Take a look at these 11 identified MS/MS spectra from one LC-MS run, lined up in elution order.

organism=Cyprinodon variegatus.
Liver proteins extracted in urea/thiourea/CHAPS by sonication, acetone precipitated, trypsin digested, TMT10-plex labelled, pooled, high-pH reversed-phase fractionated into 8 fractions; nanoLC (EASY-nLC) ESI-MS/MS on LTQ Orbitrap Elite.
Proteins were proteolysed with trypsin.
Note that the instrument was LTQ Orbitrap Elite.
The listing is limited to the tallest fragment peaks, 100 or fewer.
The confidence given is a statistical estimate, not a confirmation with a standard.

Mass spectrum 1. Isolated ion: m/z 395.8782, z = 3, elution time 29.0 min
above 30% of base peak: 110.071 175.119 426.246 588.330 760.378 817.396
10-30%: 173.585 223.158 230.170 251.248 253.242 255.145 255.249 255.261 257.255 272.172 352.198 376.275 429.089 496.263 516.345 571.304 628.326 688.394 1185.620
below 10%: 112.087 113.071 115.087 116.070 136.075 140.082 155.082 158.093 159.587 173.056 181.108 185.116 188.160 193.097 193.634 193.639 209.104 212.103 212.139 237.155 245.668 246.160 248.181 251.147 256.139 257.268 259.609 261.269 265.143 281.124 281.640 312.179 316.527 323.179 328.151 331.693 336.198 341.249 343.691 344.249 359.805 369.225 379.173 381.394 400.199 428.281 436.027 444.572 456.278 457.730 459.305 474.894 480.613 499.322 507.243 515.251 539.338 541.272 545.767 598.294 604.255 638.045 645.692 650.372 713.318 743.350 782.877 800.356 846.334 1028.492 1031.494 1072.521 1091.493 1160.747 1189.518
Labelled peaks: 175.12 is y(1)+, 272.17 is y(2)+, 369.23 is y(3)+, 185.12 is y(3)++, 426.25 is y(4)+, 541.27 is y(5)+, 598.29 is y(6)+, 713.32 is y(7)+, 800.36 is y(8)+, 193.64 is b(1)++, 237.16 is b(2)++, 588.33 is b(3)+, 323.18 is b(4)++, 760.38 is b(5)+, 817.40 is b(6)+, 457.73 is b(7)++, 158.09 is y(1)-NH3+, 255.15 is y(2)-NH3+, 352.20 is y(3)-NH3+, 456.28 is b(2)-NH3+, 571.30 is b(3)-NH3+, 628.33 is b(4)-NH3+, 743.35 is b(5)-NH3+, 400.20 is b(6)-H2O++, 1185.62 is parent+, 155.08 is internal-GP, 173.06 is internal-DG, 112.09 is Imm-R-NH3, 230.17 is cleaved tag
Call: (tmt)-RSDGDGPPR 0.99
Theoretical neutral mass: 1184.6101 Da
Mass error: +2.3 ppm
Protein: Major vault protein (A0A3Q2D114)
Taxon: Cyprinodon variegatus
Observed mass: 1184.613 Da
Residues the ladder does not order: none

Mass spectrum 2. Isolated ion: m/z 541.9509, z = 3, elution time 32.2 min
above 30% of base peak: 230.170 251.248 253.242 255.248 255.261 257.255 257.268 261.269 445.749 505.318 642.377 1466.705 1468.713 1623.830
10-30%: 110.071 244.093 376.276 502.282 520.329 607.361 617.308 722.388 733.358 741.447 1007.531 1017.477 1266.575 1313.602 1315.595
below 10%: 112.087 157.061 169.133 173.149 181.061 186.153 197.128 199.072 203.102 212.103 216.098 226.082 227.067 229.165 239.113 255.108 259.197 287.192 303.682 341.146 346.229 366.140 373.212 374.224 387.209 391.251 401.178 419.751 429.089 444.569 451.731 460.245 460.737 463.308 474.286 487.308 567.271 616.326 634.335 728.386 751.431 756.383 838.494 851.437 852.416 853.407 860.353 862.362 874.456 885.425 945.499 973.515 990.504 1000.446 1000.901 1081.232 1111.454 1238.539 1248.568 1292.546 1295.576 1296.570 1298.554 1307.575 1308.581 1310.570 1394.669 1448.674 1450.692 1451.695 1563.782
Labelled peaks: 376.28 is y(1)+, 463.31 is y(2)+, 520.33 is y(3)+, 607.36 is y(4)+, 722.39 is y(5)+, 851.44 is y(6)+, 1007.53 is y(7)+, 287.19 is b(1)+, 374.22 is b(2)+, 502.28 is b(3)+, 617.31 is b(4)+, 387.21 is b(5)++, 451.73 is b(6)++, 1017.48 is b(7)+, 1248.57 is b(10)+, 990.50 is y(7)-NH3+, 756.38 is b(5)-NH3+, 885.43 is b(6)-NH3+, 1000.45 is b(7)-NH3+, 259.20 is a(1)+, 346.23 is a(2)+, 474.29 is a(3)+, 1623.83 is parent+, 112.09 is Imm-R-NH3, 230.17 is cleaved tag
Call: (tmt)-GSQDREDSGSK(tmt) 0.90
Theoretical neutral mass: 1622.8266 Da
Mass error: +2.6 ppm
Protein: Transmembrane protein 160 (A0A3Q2DE95)
Taxon: Cyprinodon variegatus
Observed mass: 1622.831 Da
Residues the ladder does not order: none

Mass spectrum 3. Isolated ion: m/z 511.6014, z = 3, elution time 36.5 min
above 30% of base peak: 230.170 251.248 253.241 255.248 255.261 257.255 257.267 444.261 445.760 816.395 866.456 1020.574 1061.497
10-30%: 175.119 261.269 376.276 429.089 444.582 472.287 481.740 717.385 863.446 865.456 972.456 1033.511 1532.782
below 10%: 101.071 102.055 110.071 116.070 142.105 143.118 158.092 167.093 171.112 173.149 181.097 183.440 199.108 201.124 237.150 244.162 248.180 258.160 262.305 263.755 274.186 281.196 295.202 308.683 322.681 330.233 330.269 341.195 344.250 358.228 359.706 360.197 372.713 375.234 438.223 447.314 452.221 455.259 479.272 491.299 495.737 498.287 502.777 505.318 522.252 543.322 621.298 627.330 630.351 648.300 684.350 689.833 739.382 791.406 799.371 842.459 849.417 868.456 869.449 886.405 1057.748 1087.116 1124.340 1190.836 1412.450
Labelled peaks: 175.12 is y(1)+, 274.19 is y(2)+, 375.23 is y(3)+, 472.29 is y(4)+, 543.32 is y(5)+, 630.35 is y(6)+, 717.39 is y(7)+, 258.16 is b(2)++, 322.68 is b(3)++, 816.40 is b(5)+, 452.22 is b(6)++, 495.74 is b(7)++, 1061.50 is b(8)+, 158.09 is y(1)-NH3+, 455.26 is y(4)-NH3+, 498.29 is b(2)-NH3+, 627.33 is b(3)-NH3+, 684.35 is b(4)-NH3+, 799.37 is b(5)-NH3+, 886.41 is b(6)-NH3+, 972.46 is b(7)-H2O+, 522.25 is b(8)-H2O++, 621.30 is b(10)-H2O++, 1033.51 is a(8)+, 1532.78 is parent+, 102.06 is Imm-E, 230.17 is cleaved tag
Call: (tmt)-REEGDSSAPTVR 0.99
Theoretical neutral mass: 1531.7793 Da
Mass error: +2.0 ppm
Observed mass: 1531.782 Da
Residues the ladder does not order: R1-E2, G4-D5

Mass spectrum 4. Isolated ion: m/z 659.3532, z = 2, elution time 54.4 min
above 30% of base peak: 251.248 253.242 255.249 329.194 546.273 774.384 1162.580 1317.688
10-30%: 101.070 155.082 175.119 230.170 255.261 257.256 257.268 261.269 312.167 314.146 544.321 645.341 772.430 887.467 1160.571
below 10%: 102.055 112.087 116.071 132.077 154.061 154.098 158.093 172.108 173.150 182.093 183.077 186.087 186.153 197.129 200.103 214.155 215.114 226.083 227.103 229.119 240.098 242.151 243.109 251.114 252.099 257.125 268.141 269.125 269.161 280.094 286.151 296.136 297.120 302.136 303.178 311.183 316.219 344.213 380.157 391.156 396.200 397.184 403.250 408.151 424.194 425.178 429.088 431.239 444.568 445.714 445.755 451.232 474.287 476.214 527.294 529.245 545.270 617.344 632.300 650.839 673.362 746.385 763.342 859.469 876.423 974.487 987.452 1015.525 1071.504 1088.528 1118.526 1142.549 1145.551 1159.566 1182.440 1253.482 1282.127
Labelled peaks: 175.12 is y(1)+, 303.18 is y(2)+, 544.32 is y(4)+, 673.36 is y(5)+, 772.43 is y(6)+, 974.49 is y(8)+, 344.21 is b(1)+, 546.27 is b(3)+, 645.34 is b(4)+, 774.38 is b(5)+, 887.47 is b(6)+, 1015.53 is b(7)+, 158.09 is y(1)-NH3+, 286.15 is y(2)-NH3+, 527.29 is y(4)-NH3+, 529.25 is b(3)-NH3+, 316.22 is a(1)+, 403.25 is a(2)+, 617.34 is a(4)+, 746.39 is a(5)+, 859.47 is a(6)+, 650.84 is parent-NH3++, 1317.69 is parent+, 302.14 is internal-SDV, 101.07 is Imm-Q, 102.06 is Imm-E, 112.09 is Imm-R-NH3, 230.17 is cleaved tag
Call: (tmt)-NSDVELQQR 0.99
Theoretical neutral mass: 1316.6887 Da
Mass error: +2.4 ppm
Observed mass: 1316.692 Da
Residues the ladder does not order: S2-D3

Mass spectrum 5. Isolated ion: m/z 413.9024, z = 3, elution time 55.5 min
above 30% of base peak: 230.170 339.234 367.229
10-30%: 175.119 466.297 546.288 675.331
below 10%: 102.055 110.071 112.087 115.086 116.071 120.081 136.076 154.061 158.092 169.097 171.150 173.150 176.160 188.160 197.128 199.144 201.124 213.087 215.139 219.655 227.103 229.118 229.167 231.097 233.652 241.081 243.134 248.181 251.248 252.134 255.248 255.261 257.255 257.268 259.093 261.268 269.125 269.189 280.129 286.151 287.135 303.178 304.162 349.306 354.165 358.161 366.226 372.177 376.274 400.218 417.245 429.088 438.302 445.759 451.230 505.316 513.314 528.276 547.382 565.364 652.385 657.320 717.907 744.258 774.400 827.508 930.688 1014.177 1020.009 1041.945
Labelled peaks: 175.12 is y(1)+, 304.16 is y(2)+, 417.25 is y(3)+, 546.29 is y(4)+, 675.33 is y(5)+, 774.40 is y(6)+, 367.23 is b(1)+, 466.30 is b(2)+, 233.65 is b(2)++, 565.36 is b(3)+, 158.09 is y(1)-NH3+, 286.15 is y(2)-H2O+, 287.14 is y(2)-NH3+, 400.22 is y(3)-NH3+, 528.28 is y(4)-H2O+, 657.32 is y(5)-H2O+, 339.23 is a(1)+, 438.30 is a(2)+, 171.15 is internal-VV-CO, 199.14 is internal-VV, 201.12 is internal-VE-CO, 215.14 is internal-EI-CO, 229.12 is internal-VE, 231.10 is internal-EE-CO, 241.08 is internal-EE-H2O, 243.13 is internal-EI, 259.09 is internal-EE, 354.17 is internal-EEI-H2O, 358.16 is internal-VEE, 372.18 is internal-EEI, 102.06 is Imm-E, 110.07 is Imm-H, 112.09 is Imm-R-NH3, 230.17 is cleaved tag
Call: (tmt)-HVVEEIER 0.99
Theoretical neutral mass: 1238.6822 Da
Mass error: +2.6 ppm
Protein: Galactokinase (A0A3Q2GA27)
Taxon: Cyprinodon variegatus
Observed mass: 1238.685 Da
Residues the ladder does not order: none

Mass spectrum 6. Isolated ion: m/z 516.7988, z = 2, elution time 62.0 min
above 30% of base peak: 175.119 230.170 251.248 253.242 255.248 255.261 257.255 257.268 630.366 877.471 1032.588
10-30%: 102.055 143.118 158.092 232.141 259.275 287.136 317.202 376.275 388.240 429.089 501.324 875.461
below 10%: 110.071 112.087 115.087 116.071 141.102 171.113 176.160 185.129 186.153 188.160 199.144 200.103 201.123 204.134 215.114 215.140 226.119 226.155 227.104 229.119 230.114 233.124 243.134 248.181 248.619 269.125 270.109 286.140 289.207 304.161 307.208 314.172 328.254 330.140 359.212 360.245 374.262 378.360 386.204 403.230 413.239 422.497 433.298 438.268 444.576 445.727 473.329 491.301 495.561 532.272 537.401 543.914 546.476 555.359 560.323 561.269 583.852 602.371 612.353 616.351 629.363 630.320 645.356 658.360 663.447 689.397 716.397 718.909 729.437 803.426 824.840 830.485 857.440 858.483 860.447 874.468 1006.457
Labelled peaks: 175.12 is y(1)+, 304.16 is y(2)+, 403.23 is y(3)+, 532.27 is y(4)+, 645.36 is y(5)+, 716.40 is y(6)+, 317.20 is b(1)+, 388.24 is b(2)+, 501.32 is b(3)+, 630.37 is b(4)+, 729.44 is b(5)+, 858.48 is b(6)+, 158.09 is y(1)-NH3+, 287.14 is y(2)-NH3+, 386.20 is y(3)-NH3+, 612.35 is b(4)-H2O+, 289.21 is a(1)+, 360.25 is a(2)+, 473.33 is a(3)+, 602.37 is a(4)+, 830.49 is a(6)+, 1032.59 is parent+, 314.17 is internal-ALE, 413.24 is internal-ALEV, 102.06 is Imm-E, 112.09 is Imm-R-NH3, 230.17 is cleaved tag
Call: (tmt)-SALEVER 0.85
Theoretical neutral mass: 1031.5814 Da
Mass error: +1.6 ppm
Observed mass: 1031.583 Da
Residues the ladder does not order: none

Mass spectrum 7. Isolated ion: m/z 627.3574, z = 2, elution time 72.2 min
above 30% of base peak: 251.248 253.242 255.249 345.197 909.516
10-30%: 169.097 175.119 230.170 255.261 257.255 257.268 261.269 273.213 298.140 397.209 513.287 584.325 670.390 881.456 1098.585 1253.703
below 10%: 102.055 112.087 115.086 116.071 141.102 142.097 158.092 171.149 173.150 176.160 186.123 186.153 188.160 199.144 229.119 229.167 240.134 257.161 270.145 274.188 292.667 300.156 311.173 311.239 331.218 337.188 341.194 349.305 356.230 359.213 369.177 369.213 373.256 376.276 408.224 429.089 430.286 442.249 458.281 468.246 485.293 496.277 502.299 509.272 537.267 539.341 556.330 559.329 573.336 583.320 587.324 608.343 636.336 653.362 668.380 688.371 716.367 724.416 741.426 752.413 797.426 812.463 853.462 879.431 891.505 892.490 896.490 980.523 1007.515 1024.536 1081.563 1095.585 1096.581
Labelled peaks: 175.12 is y(1)+, 274.19 is y(2)+, 373.26 is y(3)+, 502.30 is y(4)+, 573.34 is y(5)+, 670.39 is y(6)+, 741.43 is y(7)+, 812.46 is y(8)+, 909.52 is y(9)+, 345.20 is b(1)+, 442.25 is b(2)+, 513.29 is b(3)+, 584.33 is b(4)+, 752.41 is b(6)+, 881.46 is b(7)+, 980.52 is b(8)+, 158.09 is y(1)-NH3+, 257.16 is y(2)-NH3+, 356.23 is y(3)-NH3+, 653.36 is y(6)-NH3+, 891.51 is y(9)-H2O+, 892.49 is y(9)-NH3+, 485.29 is a(3)+, 556.33 is a(4)+, 724.42 is a(6)+, 853.46 is a(7)+, 1253.70 is parent+, 240.13 is internal-PAA, 298.14 is internal-PAE, 300.16 is internal-AEV, 311.17 is internal-AAPA, 337.19 is internal-PAAP, 369.18 is internal-APAE, 397.21 is internal-PAEV, 408.22 is internal-PAAPA, 496.28 is internal-PAEVV, 537.27 is internal-PAAPAE, 102.06 is Imm-E, 112.09 is Imm-R-NH3, 230.17 is cleaved tag
Call: (tmt)-DPAAPAEVVR 0.99
Theoretical neutral mass: 1252.6978 Da
Mass error: +1.9 ppm
Protein: N-acetyltaurine hydrolase (A0A3Q2EGX4)
Taxon: Cyprinodon variegatus
Observed mass: 1252.700 Da
Residues the ladder does not order: none

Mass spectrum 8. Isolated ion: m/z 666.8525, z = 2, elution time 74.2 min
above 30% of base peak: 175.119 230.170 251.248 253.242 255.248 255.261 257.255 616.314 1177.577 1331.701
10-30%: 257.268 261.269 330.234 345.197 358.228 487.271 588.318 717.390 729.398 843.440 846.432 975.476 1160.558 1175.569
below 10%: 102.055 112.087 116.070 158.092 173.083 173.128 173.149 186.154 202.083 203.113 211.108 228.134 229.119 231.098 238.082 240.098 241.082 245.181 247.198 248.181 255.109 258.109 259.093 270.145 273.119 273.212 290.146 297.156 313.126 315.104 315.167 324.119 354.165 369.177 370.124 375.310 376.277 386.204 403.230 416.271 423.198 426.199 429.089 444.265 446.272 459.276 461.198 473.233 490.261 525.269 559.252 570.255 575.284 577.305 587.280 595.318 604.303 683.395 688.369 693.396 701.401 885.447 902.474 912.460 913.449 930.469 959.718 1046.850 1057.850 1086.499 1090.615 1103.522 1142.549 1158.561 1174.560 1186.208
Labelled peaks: 175.12 is y(1)+, 290.15 is y(2)+, 403.23 is y(3)+, 490.26 is y(4)+, 604.30 is y(5)+, 717.39 is y(6)+, 846.43 is y(7)+, 975.48 is y(8)+, 358.23 is b(1)+, 487.27 is b(2)+, 616.31 is b(3)+, 729.40 is b(4)+, 843.44 is b(5)+, 930.47 is b(6)+, 158.09 is y(1)-NH3+, 273.12 is y(2)-NH3+, 386.20 is y(3)-NH3+, 473.23 is y(4)-NH3+, 587.28 is y(5)-NH3+, 912.46 is b(6)-H2O+, 913.45 is b(6)-NH3+, 330.23 is a(1)+, 459.28 is a(2)+, 588.32 is a(3)+, 701.40 is a(4)+, 902.47 is a(6)+, 297.16 is internal-LNS-H2O, 315.17 is internal-LNS, 102.06 is Imm-E, 112.09 is Imm-R-NH3, 230.17 is cleaved tag
Call: (tmt)-QEELNSLDR 0.99
Theoretical neutral mass: 1331.6884 Da
Mass error: +1.5 ppm
Protein: Triokinase/FMN cyclase (A0A3Q2CTX9)
Taxon: Cyprinodon variegatus
Observed mass: 1331.690 Da
Residues the ladder does not order: none

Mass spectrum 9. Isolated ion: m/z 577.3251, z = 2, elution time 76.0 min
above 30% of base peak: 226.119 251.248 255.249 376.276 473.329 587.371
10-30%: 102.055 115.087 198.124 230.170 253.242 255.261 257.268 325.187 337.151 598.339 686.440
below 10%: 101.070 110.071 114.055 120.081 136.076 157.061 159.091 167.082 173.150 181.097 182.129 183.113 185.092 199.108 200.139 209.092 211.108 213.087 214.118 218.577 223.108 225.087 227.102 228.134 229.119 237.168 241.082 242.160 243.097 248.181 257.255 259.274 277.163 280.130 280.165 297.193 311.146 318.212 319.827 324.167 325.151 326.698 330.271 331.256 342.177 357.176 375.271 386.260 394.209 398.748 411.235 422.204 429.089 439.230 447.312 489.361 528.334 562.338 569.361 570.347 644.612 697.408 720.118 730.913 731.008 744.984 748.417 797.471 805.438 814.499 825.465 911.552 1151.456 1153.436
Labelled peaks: 376.28 is y(1)+, 473.33 is y(2)+, 587.37 is y(3)+, 686.44 is y(4)+, 814.50 is y(5)+, 911.55 is y(6)+, 114.06 is b(1)+, 243.10 is b(2)+, 569.36 is y(3)-H2O+, 570.35 is y(3)-NH3+, 797.47 is y(5)-NH3+, 225.09 is b(2)-H2O+, 325.19 is internal-PQV, 342.18 is internal-QVN, 439.23 is internal-PQVN, 101.07 is Imm-Q, 102.06 is Imm-E, 230.17 is cleaved tag
Call: (ac)-AEPQVNPK(tmt) 0.99
Theoretical neutral mass: 1152.6342 Da
Mass error: +1.3 ppm
Protein: NHP2-like protein 1 (A0A3Q2GND0)
Taxon: Cyprinodon variegatus
Observed mass: 1152.636 Da
Residues the ladder does not order: none

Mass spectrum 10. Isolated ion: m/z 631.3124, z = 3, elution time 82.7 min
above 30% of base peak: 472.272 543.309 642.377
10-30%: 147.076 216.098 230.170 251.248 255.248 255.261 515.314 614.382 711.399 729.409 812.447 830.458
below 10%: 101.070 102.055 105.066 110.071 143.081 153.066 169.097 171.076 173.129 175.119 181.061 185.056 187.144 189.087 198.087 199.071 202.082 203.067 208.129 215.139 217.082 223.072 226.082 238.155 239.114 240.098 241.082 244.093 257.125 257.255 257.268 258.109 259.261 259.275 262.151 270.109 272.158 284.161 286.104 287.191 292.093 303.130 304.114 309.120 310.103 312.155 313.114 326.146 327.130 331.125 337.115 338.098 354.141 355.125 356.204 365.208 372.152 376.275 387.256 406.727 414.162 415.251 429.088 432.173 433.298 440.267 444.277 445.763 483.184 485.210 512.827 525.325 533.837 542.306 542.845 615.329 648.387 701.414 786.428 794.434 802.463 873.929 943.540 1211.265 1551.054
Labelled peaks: 147.08 is y(1)+, 287.19 is b(1)+, 415.25 is b(2)+, 472.27 is b(3)+, 543.31 is b(4)+, 642.38 is b(5)+, 729.41 is b(6)+, 830.46 is b(7)+, 943.54 is b(8)+, 258.11 is y(2)-H2O+, 372.15 is y(3)-H2O+, 711.40 is b(6)-H2O+, 812.45 is b(7)-H2O+, 387.26 is a(2)+, 444.28 is a(3)+, 515.31 is a(4)+, 614.38 is a(5)+, 701.41 is a(6)+, 802.46 is a(7)+, 171.08 is internal-ST-H2O, 185.06 is internal-DS-H2O, 187.14 is internal-TI-CO, 189.09 is internal-ST, 198.09 is internal-SQ-H2O, 199.07 is internal-TD-H2O, 203.07 is internal-DS, 215.14 is internal-TI, 216.10 is internal-SQ, 217.08 is internal-TD, 226.08 is internal-NE-H2O, 244.09 is internal-NE, 257.13 is internal-QQ, 286.10 is internal-TDS-H2O, 304.11 is internal-TDS, 313.11 is internal-DSQ-H2O, 331.13 is internal-DSQ, 432.17 is internal-TDSQ, 101.07 is Imm-Q, 102.06 is Imm-E, 230.17 is cleaved tag
Call: (tmt)-GQGAVSTITDSQQNEQ 0.99
Theoretical neutral mass: 1890.9122 Da
Mass error: +1.7 ppm
Observed mass: 1890.915 Da
Residues the ladder does not order: T9-E15

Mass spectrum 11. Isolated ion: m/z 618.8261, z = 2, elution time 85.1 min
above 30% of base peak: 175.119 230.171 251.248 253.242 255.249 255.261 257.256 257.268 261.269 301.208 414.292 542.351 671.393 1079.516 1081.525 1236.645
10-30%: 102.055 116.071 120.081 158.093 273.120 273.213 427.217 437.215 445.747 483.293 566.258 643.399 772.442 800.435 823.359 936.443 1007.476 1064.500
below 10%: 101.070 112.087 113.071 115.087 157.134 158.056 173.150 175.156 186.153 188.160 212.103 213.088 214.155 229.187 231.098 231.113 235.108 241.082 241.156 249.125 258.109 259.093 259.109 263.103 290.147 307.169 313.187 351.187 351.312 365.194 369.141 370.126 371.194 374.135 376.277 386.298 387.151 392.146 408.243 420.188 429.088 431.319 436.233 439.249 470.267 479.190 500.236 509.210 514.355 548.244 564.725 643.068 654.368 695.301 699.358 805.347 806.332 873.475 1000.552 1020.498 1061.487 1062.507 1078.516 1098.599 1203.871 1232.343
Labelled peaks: 175.12 is y(1)+, 290.15 is y(2)+, 437.22 is y(3)+, 566.26 is y(4)+, 695.30 is y(5)+, 823.36 is y(6)+, 936.44 is y(7)+, 301.21 is b(1)+, 414.29 is b(2)+, 542.35 is b(3)+, 671.39 is b(4)+, 800.44 is b(5)+, 158.09 is y(1)-NH3+, 273.12 is y(2)-NH3+, 420.19 is y(3)-NH3+, 548.24 is y(4)-H2O+, 805.35 is y(6)-H2O+, 806.33 is y(6)-NH3+, 654.37 is b(4)-NH3+, 273.21 is a(1)+, 386.30 is a(2)+, 514.36 is a(3)+, 643.40 is a(4)+, 772.44 is a(5)+, 1236.65 is parent+, 369.14 is internal-QEE-H2O, 371.19 is internal-LQE, 374.14 is internal-EFD-H2O, 387.15 is internal-QEE, 392.15 is internal-EFD, 500.24 is internal-LQEE, 101.07 is Imm-Q, 102.06 is Imm-E, 112.09 is Imm-R-NH3, 120.08 is Imm-F, 230.17 is cleaved tag
Call: (tmt)-ALQEEFDR 0.99
Theoretical neutral mass: 1235.6349 Da
Mass error: +2.2 ppm
Protein: Leucine rich repeat containing 59 (A0A3Q2CZL8)
Taxon: Cyprinodon variegatus
Observed mass: 1235.638 Da
Residues the ladder does not order: none